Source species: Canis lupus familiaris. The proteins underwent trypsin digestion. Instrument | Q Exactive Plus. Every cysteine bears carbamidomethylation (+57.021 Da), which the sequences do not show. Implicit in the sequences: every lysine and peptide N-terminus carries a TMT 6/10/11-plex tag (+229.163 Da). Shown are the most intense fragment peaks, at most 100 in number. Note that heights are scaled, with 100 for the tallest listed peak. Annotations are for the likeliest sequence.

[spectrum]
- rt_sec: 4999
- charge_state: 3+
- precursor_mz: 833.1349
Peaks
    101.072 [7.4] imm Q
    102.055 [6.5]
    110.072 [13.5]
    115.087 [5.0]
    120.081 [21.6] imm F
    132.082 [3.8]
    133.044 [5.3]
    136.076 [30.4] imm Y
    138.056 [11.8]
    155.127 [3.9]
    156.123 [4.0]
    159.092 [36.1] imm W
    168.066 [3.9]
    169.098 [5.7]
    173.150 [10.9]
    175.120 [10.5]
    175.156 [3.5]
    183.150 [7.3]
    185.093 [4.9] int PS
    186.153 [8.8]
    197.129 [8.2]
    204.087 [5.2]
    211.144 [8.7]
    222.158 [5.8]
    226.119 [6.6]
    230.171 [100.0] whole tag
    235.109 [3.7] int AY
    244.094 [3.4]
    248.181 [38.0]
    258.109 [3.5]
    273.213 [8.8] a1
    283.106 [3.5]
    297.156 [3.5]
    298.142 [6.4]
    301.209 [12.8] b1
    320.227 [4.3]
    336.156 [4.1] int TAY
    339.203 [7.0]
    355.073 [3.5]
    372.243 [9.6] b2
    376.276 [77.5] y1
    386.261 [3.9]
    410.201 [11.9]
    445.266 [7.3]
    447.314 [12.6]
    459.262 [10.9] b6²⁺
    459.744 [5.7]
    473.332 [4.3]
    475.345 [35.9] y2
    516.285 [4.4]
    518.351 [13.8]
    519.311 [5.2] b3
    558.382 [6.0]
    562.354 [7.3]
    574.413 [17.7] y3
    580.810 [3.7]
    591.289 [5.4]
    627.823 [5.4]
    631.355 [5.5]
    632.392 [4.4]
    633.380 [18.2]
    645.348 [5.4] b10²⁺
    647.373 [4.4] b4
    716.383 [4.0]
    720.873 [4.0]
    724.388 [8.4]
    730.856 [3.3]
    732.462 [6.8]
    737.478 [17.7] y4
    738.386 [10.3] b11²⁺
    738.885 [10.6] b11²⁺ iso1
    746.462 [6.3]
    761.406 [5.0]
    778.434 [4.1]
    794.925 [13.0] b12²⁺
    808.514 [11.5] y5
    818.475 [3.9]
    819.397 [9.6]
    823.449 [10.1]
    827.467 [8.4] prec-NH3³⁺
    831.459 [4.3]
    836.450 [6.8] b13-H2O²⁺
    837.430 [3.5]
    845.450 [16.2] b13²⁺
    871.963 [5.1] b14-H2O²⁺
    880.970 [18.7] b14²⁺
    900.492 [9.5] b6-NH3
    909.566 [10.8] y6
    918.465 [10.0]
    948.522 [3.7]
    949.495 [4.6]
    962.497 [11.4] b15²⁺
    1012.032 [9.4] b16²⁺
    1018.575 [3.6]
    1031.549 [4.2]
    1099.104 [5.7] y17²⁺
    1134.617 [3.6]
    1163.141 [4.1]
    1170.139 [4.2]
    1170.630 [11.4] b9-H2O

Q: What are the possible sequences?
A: AAFQNRPSSTWLTAYVVK, probability 0.99

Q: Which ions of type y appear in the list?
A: y1, y2, y3, y4, y5, y6 and y17.

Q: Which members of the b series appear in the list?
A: b1, b2, b3, b4, b6, b10, b11, b12, b13, b14, b15 and b16.

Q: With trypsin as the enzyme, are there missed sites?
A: Missed sites: 0.